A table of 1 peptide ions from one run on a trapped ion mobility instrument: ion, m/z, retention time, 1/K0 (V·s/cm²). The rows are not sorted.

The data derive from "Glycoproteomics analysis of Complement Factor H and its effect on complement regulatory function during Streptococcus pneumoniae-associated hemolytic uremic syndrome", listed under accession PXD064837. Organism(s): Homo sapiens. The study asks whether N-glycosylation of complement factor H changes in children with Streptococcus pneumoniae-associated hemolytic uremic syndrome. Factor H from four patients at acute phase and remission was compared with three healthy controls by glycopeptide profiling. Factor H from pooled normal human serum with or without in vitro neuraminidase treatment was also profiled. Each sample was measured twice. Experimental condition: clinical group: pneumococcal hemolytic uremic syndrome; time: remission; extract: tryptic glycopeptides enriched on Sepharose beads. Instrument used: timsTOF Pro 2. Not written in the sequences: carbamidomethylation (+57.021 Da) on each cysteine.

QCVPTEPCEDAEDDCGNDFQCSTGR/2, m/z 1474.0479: 9.0 min, 1/K0 1.252